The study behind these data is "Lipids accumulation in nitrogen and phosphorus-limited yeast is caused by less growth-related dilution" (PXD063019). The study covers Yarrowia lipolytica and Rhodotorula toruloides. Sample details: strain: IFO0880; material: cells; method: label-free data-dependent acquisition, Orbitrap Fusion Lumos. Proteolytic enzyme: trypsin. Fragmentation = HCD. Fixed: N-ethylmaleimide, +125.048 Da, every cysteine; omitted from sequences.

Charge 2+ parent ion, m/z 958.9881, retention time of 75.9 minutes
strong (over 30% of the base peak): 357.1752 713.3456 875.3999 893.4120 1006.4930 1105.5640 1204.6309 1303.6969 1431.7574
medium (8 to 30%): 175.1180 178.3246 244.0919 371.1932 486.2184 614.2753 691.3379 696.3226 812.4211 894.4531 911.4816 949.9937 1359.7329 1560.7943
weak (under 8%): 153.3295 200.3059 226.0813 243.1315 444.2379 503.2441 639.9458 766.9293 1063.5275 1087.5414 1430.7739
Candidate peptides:
1. NELEQVVVLW[Oxidation]TANTER | high
Chemical formula: C83H133N23O29 | Calculated mass: 1915.9640 Da | Error: -1.2 ppm | Matched intensity: 86% | Bond coverage: 10 of 15 | Measured neutral mass: 1915.962 Da | Residues the ladder does not order: N1-E2, T11-E15
Fragment ions: y_1 175.1180; b_2-H2O 226.0813; internal-EL 243.1315; b_2 244.0919; b_3 357.1752; internal-LEQ 371.1932; b_4 486.2184; b_5 614.2753; y_6 691.3379; b_6-NH3 696.3226; b_6 713.3456; b_7 812.4211; y_7-H2O 875.3999; y_7 893.4120; b_8-NH3 894.4531; b_8 911.4816; parent-H2O^2 949.9937; y_8 1006.4930; y_9-H2O 1087.5414; y_9 1105.5640; y_10 1204.6309; y_11 1303.6969; y_12 1431.7574; y_13 1560.7943